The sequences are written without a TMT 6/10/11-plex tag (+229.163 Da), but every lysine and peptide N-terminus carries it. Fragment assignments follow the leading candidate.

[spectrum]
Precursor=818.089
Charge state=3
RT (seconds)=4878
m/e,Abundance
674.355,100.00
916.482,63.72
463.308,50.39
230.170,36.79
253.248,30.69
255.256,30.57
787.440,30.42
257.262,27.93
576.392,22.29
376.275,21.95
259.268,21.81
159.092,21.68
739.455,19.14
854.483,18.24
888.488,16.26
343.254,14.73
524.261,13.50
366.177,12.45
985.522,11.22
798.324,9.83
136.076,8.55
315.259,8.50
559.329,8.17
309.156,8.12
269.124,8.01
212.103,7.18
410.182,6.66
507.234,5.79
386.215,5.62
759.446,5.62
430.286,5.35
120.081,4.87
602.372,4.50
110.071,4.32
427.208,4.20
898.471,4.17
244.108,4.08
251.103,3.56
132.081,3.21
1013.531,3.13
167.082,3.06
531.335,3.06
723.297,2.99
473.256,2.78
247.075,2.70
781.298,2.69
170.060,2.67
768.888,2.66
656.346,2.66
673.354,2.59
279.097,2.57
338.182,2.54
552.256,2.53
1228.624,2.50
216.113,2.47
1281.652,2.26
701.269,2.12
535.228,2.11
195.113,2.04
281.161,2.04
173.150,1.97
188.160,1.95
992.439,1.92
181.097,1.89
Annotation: b4 674.36; b6 916.48; y2 463.31; whole tag 230.17; b5 787.44; y3 576.39; y1 376.28; immonium W 159.09; y4 739.46; y5 854.48; a6 888.49; b1 343.25; internal PPNG 366.18; y6 985.52; immonium Y 136.08; a1 315.26; b3 559.33; internal PPN 309.16; internal PNG 269.12; internal PN 212.10; a5 759.45; b2 430.29; b6-H2O 898.47; internal GW 244.11; internal DY-CO 251.10; b7 1013.53; a3 531.34; internal MD 247.08; y11²⁺ 768.89; b4-H2O 656.35; internal DY 279.10; internal PPNGW 552.26; y8 1228.62; internal GW-CO 216.11; b10 1281.65; internal PNGWMD 701.27; internal PP 195.11
Sequences that fit:
* ISEDIEPPNGWMDYLSK (prob. 99%)
Mods: only the fixed ones
Calculated monoisotopic mass: 2451.2398 Da
Intensity explained: 73%
Bond coverage: 15 of 16
Measured neutral mass: 2451.245 Da
Order not shown by the fragments: P8-N9

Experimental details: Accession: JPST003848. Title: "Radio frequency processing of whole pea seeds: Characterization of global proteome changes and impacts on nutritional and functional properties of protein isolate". The sample comes from Lathyrus oleraceus subsp. oleraceus. Sample conditions: material: seed protein isolate. The proteins underwent trypsin digestion. Data acquired on Q Exactive.